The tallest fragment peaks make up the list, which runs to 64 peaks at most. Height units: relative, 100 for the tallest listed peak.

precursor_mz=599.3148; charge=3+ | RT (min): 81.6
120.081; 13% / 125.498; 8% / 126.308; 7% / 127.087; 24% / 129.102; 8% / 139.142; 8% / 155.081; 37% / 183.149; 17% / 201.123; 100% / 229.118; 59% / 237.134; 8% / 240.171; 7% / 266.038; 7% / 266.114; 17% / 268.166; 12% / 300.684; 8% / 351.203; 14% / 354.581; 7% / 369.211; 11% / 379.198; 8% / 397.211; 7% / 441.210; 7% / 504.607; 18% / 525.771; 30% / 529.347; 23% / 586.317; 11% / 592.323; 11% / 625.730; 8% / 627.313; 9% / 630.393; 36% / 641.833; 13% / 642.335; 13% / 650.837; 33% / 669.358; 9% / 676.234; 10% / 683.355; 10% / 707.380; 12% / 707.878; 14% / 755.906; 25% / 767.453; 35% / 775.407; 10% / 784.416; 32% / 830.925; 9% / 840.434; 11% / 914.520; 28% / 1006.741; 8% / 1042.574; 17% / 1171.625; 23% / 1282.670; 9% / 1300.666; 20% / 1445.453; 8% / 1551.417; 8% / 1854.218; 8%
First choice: VEGPLEEQFHTGRLLA (almost certain, 99%)
Calculated monoisotopic mass: 1794.9264 Da
Intensity explained: 66%
Neutral mass: 1794.923 Da
Annotation: 120.081 F immonium; 127.087 internal GP-CO; 155.081 internal GP; 201.123 a2; 229.118 b2; 268.166 internal GPL; 397.211 internal EGPL; 529.347 y5; 586.317 y10^2; 630.393 y6; 641.833 y11-H2O^2; 642.335 y11-H2O^2 M+1; 650.837 y11^2; 707.380 y12^2; 707.878 y12^2 M+1; 755.906 y13^2; 767.453 y7; 775.407 y14-H2O^2; 784.416 y14^2; 914.520 y8; 1042.574 y9; 1171.625 y10; 1300.666 y11

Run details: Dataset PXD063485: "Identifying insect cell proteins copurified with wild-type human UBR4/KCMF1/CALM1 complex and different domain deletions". Sample species: Trichoplusia ni. Human UBR4/KCMF1/CALM1 E4 ubiquitin ligase complexes (wild type and deletions of the KCMF1 ZZ-DZB domain, the UBR4 BS2 domain or the UBR4 UBL domain) were purified from insect cells. LC-MS identified insect proteins that copurify with the complexes, looking for proteins lost on domain deletion. Digests with three proteases were used to map the native N-termini of the copurified proteins. Each run is a combined search result covering several complex variants. Experimental condition: strain: High Five cells; material: purified recombinant human UBR4/KCMF1/CALM1 complex with copurified insect proteins; extract: HisTrap affinity and size-exclusion purification. Enzymatic digestion was performed using trypsin. Data were collected with HCD fragmentation on Orbitrap Exploris 480.